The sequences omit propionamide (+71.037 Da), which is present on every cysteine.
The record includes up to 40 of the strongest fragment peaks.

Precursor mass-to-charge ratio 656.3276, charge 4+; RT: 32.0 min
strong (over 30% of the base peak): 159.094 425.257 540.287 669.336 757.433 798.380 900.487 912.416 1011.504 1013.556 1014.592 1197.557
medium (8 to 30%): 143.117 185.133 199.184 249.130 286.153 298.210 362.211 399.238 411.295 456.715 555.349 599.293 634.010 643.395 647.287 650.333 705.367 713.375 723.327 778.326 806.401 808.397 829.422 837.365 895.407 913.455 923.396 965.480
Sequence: GIWHNDNKTFLVWVNEEDHLR
Confidence in the match: 99%
Elemental formula: C119H172N34O34
Theoretical neutral mass: 2621.2775 Da
Mass error: +1.4 ppm
Share of listed intensity explained: 59%
Cleavages seen: 11 of 20
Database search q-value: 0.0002
Neutral mass: 2621.281 Da
Matched peaks:
ion	m/z
y(3)	425.257
y(4)	540.287
y(5)	669.336
y(6)	798.380
y(7)	912.416
y(7) 2+	456.715
y(8)	1011.504
y(9)	1197.557
y(9) 2+	599.293
y(11) 2+	705.367
y(13) 2+	829.422
y(15) 3+	634.010
b(6)	723.327
b(7)	837.365
b(8)	965.480
b(12) 2+	713.375
b(13) 2+	806.401
y(7)-NH3	895.407
a(2)	143.117
TFL internal	362.211
imm W	159.094

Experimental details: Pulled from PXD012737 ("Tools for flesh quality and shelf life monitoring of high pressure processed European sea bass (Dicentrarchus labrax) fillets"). Taxon: Dicentrarchus labrax. The sample: run type: pooled QC. Digestion enzyme: trypsin. The measurements were made on TripleTOF 5600.